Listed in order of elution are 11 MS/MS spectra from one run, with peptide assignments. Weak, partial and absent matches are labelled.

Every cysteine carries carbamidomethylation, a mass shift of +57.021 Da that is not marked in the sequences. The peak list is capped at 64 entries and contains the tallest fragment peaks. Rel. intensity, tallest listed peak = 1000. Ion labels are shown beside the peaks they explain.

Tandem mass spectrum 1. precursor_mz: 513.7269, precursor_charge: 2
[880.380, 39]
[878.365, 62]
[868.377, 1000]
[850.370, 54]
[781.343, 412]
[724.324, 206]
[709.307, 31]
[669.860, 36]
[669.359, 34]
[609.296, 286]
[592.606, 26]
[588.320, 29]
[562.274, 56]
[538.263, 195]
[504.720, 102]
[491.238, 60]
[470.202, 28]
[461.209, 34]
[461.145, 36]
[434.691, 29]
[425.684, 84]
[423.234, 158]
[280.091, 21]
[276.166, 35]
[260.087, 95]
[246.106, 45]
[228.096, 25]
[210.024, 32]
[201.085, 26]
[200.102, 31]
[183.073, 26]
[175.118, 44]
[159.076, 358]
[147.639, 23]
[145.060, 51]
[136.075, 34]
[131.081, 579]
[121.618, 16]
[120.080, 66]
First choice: unknown

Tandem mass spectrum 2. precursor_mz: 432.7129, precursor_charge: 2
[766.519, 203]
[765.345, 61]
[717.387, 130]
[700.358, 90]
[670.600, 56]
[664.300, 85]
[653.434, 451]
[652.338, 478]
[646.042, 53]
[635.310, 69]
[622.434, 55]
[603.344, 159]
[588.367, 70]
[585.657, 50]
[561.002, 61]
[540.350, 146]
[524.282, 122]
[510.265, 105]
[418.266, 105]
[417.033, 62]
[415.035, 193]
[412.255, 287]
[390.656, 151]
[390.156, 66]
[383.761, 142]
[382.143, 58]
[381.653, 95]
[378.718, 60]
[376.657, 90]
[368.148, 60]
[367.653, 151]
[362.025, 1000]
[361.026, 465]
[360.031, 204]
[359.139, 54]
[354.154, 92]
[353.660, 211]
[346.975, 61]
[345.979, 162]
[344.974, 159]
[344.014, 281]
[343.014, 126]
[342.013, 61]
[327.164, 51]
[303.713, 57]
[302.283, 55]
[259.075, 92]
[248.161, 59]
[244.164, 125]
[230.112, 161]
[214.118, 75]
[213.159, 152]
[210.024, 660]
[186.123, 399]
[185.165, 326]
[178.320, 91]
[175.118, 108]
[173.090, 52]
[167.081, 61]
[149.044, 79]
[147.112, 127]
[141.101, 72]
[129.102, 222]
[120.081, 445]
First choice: none found

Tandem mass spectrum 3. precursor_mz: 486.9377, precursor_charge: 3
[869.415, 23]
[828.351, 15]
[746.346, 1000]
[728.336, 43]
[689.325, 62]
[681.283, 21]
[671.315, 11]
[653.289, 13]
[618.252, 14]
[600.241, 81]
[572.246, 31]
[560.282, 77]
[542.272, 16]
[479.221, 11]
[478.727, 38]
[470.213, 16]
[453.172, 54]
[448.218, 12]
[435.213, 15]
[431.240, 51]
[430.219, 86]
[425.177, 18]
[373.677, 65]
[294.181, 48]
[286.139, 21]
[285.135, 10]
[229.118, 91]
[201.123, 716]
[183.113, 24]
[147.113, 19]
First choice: none found
A peptide near this m/z would explain some peaks: DLGEEHFK [z=2] - y(1) 147.113 | b(2) 229.118 | b(3) 286.139 | y(2) 294.181 | y(3) 431.240 | y(4) 560.282 | b(6) 681.283 | y(5) 689.325 | y(6) 746.346 | b(7) 828.351

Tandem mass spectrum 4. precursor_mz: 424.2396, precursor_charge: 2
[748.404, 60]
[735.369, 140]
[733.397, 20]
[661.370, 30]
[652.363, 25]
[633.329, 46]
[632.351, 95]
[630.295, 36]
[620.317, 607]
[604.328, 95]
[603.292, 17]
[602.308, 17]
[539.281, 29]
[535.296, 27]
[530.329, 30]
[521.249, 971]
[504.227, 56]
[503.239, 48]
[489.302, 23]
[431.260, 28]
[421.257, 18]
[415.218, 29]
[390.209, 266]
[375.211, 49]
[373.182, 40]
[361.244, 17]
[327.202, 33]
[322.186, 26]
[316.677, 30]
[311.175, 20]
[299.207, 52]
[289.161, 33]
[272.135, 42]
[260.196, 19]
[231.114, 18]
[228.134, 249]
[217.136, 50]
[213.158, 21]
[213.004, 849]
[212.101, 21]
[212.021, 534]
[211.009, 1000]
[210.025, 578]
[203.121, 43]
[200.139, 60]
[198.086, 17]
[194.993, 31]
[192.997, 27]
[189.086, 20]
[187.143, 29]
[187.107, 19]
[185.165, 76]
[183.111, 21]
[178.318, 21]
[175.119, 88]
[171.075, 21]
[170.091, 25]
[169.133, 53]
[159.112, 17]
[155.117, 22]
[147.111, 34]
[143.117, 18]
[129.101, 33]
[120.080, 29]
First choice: unidentified

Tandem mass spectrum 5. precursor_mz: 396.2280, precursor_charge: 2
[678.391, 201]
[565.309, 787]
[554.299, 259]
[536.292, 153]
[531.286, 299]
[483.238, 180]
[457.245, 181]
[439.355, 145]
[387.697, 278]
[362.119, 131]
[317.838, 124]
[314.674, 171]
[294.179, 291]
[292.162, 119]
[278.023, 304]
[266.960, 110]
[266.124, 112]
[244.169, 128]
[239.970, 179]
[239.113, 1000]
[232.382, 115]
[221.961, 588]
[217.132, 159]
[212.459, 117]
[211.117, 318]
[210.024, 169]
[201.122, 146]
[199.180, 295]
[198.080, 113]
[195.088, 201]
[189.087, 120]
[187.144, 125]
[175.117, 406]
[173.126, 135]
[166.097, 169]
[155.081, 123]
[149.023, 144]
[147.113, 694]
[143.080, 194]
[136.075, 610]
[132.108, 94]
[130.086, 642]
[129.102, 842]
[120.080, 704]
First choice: unknown

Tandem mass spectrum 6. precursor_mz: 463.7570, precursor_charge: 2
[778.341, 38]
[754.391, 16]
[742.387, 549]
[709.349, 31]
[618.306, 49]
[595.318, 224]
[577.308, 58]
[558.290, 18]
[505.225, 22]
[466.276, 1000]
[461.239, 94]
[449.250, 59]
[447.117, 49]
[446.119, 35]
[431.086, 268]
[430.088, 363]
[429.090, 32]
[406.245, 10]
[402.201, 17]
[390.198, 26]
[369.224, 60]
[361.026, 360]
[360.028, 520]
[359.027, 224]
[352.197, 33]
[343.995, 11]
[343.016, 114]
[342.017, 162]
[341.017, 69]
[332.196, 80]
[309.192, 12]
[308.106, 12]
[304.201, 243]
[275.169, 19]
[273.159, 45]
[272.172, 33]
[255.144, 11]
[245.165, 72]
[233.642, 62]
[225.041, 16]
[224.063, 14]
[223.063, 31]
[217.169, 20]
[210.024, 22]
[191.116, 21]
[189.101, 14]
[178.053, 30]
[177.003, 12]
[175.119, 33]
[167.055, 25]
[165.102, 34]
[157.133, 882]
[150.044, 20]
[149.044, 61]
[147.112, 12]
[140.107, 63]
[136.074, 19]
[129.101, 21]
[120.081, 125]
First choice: none found

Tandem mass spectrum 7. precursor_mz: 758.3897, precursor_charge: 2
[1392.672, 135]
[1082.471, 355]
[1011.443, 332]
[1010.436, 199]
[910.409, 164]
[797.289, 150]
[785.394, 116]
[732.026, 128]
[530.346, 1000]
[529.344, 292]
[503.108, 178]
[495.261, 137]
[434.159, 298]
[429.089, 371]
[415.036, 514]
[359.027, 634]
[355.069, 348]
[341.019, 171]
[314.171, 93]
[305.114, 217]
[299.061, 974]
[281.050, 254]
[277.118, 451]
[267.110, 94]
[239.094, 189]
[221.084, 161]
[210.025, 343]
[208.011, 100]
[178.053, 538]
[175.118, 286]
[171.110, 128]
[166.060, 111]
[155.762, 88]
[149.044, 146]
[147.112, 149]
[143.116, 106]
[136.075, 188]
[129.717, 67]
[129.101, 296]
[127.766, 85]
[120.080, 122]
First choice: unassigned

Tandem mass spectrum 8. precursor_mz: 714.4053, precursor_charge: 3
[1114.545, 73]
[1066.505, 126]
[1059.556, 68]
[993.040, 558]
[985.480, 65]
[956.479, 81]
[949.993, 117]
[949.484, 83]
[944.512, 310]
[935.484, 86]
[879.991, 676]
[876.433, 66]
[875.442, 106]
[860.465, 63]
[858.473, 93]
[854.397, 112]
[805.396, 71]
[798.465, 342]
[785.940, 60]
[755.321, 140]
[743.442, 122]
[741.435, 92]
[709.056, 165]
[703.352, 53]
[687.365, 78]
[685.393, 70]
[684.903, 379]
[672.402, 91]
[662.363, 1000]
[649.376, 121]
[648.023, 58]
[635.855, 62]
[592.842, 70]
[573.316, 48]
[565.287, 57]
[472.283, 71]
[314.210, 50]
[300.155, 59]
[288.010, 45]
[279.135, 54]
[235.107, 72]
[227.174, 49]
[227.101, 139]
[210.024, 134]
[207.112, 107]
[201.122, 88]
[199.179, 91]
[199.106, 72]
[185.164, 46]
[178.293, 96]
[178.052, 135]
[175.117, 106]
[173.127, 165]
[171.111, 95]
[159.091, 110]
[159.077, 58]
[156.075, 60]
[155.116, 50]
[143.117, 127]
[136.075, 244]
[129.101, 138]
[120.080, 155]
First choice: not identified

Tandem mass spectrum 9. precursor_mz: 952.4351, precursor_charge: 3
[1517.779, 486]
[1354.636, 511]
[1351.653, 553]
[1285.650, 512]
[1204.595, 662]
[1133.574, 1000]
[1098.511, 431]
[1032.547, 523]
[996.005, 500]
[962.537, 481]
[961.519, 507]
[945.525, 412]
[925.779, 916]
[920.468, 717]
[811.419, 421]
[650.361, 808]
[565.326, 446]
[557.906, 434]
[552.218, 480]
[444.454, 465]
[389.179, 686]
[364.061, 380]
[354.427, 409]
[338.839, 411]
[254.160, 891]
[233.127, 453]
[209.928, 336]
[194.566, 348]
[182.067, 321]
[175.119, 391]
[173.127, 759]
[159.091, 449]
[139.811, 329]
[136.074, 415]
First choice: unassigned

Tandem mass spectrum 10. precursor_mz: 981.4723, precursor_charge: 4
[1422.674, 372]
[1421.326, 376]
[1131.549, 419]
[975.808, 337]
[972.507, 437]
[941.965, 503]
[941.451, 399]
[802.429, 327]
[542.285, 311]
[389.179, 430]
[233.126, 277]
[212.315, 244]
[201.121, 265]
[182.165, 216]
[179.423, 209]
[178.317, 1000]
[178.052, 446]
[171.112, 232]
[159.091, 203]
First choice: unidentified

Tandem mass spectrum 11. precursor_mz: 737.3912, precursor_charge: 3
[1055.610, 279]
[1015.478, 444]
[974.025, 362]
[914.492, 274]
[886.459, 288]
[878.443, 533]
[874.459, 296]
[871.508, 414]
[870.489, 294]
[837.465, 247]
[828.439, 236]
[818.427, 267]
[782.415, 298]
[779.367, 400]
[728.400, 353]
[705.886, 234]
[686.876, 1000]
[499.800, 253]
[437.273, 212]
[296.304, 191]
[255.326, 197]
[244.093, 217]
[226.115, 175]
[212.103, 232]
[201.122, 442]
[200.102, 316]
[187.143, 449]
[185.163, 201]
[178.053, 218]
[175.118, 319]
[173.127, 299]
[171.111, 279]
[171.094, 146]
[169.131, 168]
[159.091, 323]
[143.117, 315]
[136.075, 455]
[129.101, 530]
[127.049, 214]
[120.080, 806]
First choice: unknown

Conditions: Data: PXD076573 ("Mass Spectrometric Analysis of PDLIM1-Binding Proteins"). The sample was taken from Homo sapiens. Conditions of this sample: strain: HTR8/SVneo; material: cell lysate; extract: immunoprecipitation (protein A/G beads), SDS-PAGE. Digest: trypsin. Instrument: LTQ Orbitrap Elite (fragmentation by HCD).